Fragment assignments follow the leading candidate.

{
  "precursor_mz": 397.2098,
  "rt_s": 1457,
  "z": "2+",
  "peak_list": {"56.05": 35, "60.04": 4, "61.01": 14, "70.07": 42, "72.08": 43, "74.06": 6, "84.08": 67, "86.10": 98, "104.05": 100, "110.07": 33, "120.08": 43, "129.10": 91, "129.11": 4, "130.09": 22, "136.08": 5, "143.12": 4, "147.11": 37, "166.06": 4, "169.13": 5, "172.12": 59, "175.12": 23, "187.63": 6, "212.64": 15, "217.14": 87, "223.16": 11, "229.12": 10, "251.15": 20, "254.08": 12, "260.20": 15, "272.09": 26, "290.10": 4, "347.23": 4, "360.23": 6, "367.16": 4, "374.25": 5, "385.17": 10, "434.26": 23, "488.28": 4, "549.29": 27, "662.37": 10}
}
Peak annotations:
  104.05 Imm-M
  86.10 Imm-L/I
  129.10 y(1)-H2O
  217.14 a(2)
  84.08 Imm-K-NH3
  147.11 y(1)
  549.29 y(5)
  272.09 int(DSS-H2O)
  434.26 y(4)
  130.09 y(1)-NH3
  260.20 y(2)
  662.37 y(6)
  229.12 int(ID)
  347.23 y(3)
  60.04 Imm-S
  290.10 int(DSS)
Match: MIDSSLK (0.99)
Modified residues: none
Formula: C33H60N8O12S
Theoretical neutral mass: 792.4051 Da
Error: -0.1 ppm
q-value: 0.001
Measured neutral mass: 792.405 Da
Order taken from the database: none

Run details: Species sampled: Hyphomicrobium sp. MC8b. Experimental condition: strain: MC8b; material: cells; medium: mineral minimal medium; time: exponential phase; genome: PRJEB40967. enzyme=trypsin. Mass spectrometer: Q Exactive HF.